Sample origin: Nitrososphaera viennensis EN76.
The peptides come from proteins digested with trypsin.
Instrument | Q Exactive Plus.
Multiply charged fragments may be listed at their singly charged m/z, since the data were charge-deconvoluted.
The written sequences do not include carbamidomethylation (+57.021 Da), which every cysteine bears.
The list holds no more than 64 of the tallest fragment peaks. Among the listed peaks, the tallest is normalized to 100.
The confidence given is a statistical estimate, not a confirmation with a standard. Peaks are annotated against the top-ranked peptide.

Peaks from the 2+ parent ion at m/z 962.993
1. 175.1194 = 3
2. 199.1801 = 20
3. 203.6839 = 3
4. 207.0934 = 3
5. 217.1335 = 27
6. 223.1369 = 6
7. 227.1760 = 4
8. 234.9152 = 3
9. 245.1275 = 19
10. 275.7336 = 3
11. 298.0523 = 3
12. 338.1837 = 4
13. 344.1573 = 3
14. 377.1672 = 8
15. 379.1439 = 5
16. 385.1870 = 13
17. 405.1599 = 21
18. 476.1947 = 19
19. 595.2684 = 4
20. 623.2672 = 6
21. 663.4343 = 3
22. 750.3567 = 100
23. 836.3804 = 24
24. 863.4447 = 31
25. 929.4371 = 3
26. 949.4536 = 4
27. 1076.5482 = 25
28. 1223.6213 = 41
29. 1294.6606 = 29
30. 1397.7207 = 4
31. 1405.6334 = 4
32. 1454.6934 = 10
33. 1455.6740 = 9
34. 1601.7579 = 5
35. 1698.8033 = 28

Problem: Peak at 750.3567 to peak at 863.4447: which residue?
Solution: Peak-to-peak difference 113.0880; matches leucine or isoleucine (L/I), residue mass 113.0841.

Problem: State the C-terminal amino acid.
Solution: Arginine, symbol R.

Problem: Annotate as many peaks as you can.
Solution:
175.1194	y1
338.1837	y2
750.3567	y5
863.4447	y6
1076.5482	y8
1223.6213	y9
1294.6606	y10
1454.6934	y11
1601.7579	y12
1698.8033	y13
227.1760	b2
199.1801	a2
217.1335	int PF-CO
245.1275	int PF
379.1439	int FCA
405.1599	int PFC
476.1947	int PFCA
623.2672	int PFCAF

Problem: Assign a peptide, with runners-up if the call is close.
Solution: IIPFCAFNVIPEWYR (99%)